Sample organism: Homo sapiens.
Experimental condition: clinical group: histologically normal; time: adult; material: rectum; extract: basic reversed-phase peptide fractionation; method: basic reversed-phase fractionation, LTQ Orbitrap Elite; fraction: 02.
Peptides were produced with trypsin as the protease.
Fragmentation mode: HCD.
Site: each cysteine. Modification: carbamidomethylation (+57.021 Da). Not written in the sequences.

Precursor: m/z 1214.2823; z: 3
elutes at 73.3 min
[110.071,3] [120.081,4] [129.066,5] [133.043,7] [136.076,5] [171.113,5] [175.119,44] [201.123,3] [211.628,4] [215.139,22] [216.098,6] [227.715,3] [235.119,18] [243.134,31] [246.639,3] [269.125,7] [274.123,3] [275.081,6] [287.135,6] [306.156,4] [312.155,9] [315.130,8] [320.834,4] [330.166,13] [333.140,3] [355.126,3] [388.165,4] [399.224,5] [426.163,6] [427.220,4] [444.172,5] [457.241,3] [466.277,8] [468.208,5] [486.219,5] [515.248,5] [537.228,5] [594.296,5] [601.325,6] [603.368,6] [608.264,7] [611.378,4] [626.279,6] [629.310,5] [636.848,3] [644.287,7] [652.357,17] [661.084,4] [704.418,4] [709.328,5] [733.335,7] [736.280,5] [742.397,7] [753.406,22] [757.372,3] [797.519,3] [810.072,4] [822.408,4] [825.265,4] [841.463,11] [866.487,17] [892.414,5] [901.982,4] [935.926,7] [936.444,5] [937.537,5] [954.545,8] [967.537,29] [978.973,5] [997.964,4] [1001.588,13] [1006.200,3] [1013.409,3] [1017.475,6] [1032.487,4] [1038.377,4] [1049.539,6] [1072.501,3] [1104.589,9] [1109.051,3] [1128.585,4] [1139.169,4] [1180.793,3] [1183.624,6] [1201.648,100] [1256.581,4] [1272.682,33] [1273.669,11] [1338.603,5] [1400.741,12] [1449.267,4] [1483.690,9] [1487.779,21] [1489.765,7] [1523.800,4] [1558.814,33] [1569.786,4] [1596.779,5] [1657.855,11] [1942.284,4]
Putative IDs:
* IESSSASLANGHTLDLNCLVASQAPHTITWYKR: 99%
Monoisotopic mass: 3639.8104 Da
Protein: Basement membrane-specific heparan sulfate proteoglycan core protein (HSPG2, P98160)
Position in protein: 2538-2570
Protein's organism: Homo sapiens
Neutral mass: 3639.825 Da
Identified fragments:
y1 175.119
y3 466.277
y4 652.357
y5 753.406
y6 866.487
y7 967.537
y8 1104.589
y9 1201.648
y9++ 601.325
y10 1272.682
y10++ 636.848
y11 1400.741
y12 1487.779
y13 1558.814
b2 243.134
b3 330.166
b11 1017.475
b15 1483.690
b16 1596.779
b18++ 935.926
y9-H2O 1183.624
b3-H2O 312.155
b5-H2O 486.219
b7-H2O 644.287
b8-H2O 757.372
a2 215.139
VA internal 171.113
SL internal 201.123
SQ internal 216.098
PH internal 235.119
ASQ-H2O internal 269.125
CL internal 274.123
NC internal 275.081
ASQ internal 287.135
APH internal 306.156
SSSA internal 333.140
LNC internal 388.165
imm(H) 110.071
imm(C(cam)) 133.043
imm(Y) 136.076